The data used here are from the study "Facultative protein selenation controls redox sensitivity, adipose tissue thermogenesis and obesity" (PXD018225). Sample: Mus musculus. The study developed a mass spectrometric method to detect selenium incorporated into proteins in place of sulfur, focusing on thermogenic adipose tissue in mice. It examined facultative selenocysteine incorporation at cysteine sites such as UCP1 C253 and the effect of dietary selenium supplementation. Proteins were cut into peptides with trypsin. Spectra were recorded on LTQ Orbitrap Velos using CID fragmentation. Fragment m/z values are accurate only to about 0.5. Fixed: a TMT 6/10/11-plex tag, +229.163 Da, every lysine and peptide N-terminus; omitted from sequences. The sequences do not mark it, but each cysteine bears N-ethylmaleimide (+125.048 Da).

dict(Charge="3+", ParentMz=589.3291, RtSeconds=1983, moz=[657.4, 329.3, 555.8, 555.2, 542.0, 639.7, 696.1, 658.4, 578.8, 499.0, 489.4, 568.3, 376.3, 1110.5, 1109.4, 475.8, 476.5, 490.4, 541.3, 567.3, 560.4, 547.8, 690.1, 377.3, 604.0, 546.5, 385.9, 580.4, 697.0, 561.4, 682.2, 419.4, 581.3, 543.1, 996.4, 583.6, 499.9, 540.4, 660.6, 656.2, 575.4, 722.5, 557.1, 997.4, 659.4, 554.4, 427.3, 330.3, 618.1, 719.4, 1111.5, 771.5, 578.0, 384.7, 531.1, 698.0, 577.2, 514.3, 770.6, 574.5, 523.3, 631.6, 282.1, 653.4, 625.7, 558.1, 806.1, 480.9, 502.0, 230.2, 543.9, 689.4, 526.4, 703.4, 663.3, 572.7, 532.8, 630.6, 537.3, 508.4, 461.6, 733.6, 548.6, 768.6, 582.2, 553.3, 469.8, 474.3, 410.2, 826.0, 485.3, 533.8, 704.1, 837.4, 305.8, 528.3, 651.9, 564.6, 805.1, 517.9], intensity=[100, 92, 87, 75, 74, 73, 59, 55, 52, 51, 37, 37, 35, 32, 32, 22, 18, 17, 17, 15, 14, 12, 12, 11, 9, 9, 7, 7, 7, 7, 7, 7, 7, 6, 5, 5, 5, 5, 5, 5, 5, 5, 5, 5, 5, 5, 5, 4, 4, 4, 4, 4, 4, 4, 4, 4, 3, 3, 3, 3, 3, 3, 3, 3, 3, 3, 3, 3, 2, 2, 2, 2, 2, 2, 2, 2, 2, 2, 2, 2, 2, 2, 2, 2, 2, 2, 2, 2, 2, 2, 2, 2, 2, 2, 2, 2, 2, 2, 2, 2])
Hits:
* HQDASCLPALK - 0.99
Modifications: only the fixed ones; Molecular formula: C72[13C]8H130N18[15N]2O22S; Share of listed intensity explained: 56%; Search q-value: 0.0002; Protein's organism: Mus musculus
Ion assignments: 376.3: y1, 489.4: y2, 560.4: y3, 657.4: y4, 329.3: y4^2, 770.6: y5, 385.9: y5^2, 578.8: y8^2, 384.7: b5^2, 996.4: b6, 499.0: b6^2, 1109.4: b7, 555.2: b7^2, 604.0: b8^2, 639.7: b9^2, 696.1: b10^2, 546.5: b7-18^2, 377.3: y1 iso1, 658.4: y4 iso1